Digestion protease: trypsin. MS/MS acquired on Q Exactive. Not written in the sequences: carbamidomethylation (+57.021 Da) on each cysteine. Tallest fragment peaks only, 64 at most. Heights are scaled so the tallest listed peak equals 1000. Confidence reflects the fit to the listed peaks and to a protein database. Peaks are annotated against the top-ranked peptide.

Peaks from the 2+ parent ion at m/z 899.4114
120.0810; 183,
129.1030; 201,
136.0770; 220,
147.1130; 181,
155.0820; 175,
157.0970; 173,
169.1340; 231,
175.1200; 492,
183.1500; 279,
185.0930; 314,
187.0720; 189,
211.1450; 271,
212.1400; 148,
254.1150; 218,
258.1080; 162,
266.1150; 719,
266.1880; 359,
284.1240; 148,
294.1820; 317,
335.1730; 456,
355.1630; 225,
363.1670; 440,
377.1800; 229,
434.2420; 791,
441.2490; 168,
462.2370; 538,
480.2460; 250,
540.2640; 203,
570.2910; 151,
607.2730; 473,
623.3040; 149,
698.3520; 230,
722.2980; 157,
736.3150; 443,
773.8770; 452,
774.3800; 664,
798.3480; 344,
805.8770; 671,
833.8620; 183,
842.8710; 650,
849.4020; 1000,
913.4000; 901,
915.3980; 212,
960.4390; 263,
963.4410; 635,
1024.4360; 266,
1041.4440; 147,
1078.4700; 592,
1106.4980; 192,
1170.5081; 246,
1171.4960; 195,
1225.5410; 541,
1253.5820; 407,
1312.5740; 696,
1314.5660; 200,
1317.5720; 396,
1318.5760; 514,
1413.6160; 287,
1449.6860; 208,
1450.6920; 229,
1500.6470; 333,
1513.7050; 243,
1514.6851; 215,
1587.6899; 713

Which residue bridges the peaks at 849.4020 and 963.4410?
Observed difference: 114.0390. Matching residue: asparagine (N). Residue mass: 114.0429.

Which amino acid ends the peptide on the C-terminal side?
Arginine [R].

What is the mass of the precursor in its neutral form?
1796.808 Da, which is the difference m/z − 1.00728 multiplied by 2.

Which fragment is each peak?
175.1200	y1 +R
377.1800	y3 +SD
607.2730	y5 +TE
736.3150	y6 +E
849.4020	y7 +L
963.4410	y8 +N
1078.4700	y9 +D
1225.5410	y10 +F
1312.5740	y11 +S
1413.6160	y12 +T
1500.6470	y13 +S
1587.6899	y14 +S
842.8710	y15(2+) +P
211.1450	b2 +IP
833.8620	y15-18(2+)
183.1500	a2
120.0810	Imm-F

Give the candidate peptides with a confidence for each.
  IPSSTSFDNLETESDR	confident

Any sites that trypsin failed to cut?
None were missed.